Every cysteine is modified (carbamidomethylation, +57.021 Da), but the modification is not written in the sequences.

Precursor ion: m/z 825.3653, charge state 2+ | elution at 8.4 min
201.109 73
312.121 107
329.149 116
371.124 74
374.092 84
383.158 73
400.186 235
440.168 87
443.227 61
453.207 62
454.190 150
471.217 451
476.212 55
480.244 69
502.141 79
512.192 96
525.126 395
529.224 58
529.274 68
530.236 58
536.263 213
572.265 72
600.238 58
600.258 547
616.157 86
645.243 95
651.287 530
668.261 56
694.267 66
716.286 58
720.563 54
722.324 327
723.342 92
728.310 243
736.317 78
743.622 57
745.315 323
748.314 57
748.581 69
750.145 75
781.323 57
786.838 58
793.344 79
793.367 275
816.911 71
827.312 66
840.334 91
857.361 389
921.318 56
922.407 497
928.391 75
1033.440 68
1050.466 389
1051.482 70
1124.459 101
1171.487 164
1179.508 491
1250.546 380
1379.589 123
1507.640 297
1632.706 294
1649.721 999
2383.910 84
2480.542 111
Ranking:
* AAQEAEQEAADGSSGTK (confidence 0.99)
Modified residues: none | Elemental formula: C64H104N20O31 | Share of listed intensity explained: 70% | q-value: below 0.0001 | From protein: Cell growth-regulating nucleolar protein (LYAR, A0AAA9RX06) | Residues: 225-241 | Organism: Bos taurus | Precursor neutral mass: 1648.716 Da
Identified fragments: {"b(4)-NH3+": 383.16, "b(4)+": 400.19, "a(5)+": 443.23, "b(5)-H2O+": 453.21, "b(5)-NH3+": 454.19, "b(5)+": 471.22, "y(6)+": 536.26, "a(6)+": 572.27, "b(6)+": 600.26, "y(7)+": 651.29, "y(8)+": 722.32, "b(7)+": 728.31, "y(15)-H2O++": 745.32, "y(16)-NH3++": 781.32, "y(9)+": 793.37, "b(8)-NH3+": 840.33, "b(8)+": 857.36, "y(10)+": 922.41, "b(9)+": 928.39, "y(11)-NH3+": 1033.44, "y(11)+": 1050.47, "b(12)+": 1171.49, "y(12)+": 1179.51, "y(13)+": 1250.55, "y(14)+": 1379.59, "y(15)+": 1507.64, "precursor+": 1649.72}

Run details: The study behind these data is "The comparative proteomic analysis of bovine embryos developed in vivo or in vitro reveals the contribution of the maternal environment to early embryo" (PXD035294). Taxon: Bos taurus. Peptides were produced with trypsin as the protease. MS instrument: timsTOF.